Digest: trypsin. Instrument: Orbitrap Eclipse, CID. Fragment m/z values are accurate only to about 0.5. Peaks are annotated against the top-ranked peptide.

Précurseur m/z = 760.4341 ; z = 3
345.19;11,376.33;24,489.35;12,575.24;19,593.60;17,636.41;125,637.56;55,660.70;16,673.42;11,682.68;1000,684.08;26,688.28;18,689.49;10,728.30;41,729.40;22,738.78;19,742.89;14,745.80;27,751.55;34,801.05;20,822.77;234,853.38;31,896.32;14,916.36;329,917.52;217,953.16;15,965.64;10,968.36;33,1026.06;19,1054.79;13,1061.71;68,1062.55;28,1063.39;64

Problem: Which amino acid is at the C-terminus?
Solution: It is lysine (K).

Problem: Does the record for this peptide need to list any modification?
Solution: Yes. What should be reported: a TMT 6/10/11-plex tag on the N-terminus and a TMT 6/10/11-plex tag on K15.

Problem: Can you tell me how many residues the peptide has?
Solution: 15 residues long.

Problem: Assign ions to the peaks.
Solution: y9 2+ = 682.68 | b6 = 916.36 | b12 2+ = 822.77 | y3 = 636.41 | y3 M+1 = 637.56 | y4 = 751.55 | y14 2+ = 968.36 | y12 2+ = 853.38

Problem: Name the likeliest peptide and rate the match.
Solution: [TMT6plex]-DTELLDLRETIDFLK[TMT6plex] (confident, 99%)

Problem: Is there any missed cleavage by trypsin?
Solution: It contains 1, located after R8.

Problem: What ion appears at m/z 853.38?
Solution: The signal at m/z 853.38 corresponds to y12 2+, namely the last 12 residues (LLDLRETIDFLK), charge 2+.

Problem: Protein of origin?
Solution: Neuron navigator 1 (Nav1, Q8CH77), residues 1134 to 1148.

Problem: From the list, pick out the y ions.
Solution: y3, y4, y9, y12 and y14.